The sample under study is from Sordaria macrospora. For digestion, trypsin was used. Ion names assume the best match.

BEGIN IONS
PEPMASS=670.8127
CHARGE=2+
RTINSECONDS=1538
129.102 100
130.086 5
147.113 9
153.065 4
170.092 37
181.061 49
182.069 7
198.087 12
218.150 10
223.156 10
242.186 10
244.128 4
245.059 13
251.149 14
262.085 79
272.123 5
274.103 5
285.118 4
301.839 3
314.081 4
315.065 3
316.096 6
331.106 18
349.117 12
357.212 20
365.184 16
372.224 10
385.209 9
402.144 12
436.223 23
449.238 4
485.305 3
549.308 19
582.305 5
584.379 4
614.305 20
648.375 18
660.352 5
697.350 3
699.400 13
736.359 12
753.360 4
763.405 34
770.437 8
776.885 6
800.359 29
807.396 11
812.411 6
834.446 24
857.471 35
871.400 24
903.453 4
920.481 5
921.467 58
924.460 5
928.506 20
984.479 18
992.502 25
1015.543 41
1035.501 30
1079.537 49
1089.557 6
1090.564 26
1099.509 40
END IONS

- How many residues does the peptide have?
  13 amino acid residues.

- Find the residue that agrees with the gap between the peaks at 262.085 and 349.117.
  Observed difference: 87.032. Matching residue: serine (S). Residue mass: 87.032.

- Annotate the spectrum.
  129.102 is y1-H2O | 262.085 is b2 | 921.467 is y9 | 1079.537 is y11 | 1015.543 is y11-CH4SO | 857.471 is y9-CH4SO | 763.405 is y7 | 992.502 is y10 | 834.446 is y8 | 436.223 is y4 | 928.506 is y10-CH4SO | 549.308 is y5 | 648.375 is y6 | 331.106 is b3-H2O | 365.184 is y3 | 245.059 is b2-NH3 | 699.400 is y7-CH4SO | 402.144 is b4-H2O | 349.117 is b3 | 198.087 is b2-CH4SO | 218.150 is y2 | 372.224 is y4-CH4SO | 147.113 is y1 | 770.437 is y8-CH4SO | 274.103 is internal-SAD | 130.086 is y1-NH3 | 285.118 is b3-CH4SO | 903.453 is y9-H2O | 584.379 is y6-CH4SO | 485.305 is y5-CH4SO

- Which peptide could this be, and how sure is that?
  1) NM[+15.9949]SASADVLAM[+15.9949]AK, 0.99
Likely co-fragmented peptide: IKDLAGFM[+15.9949]TSNK/2 at m/z 670.85, with 242.186 is b2 | 357.212 is b3 | 449.238 is y4 | 800.359 is y7 | 871.400 is y8 | 984.479 is y9 | 1099.509 is y10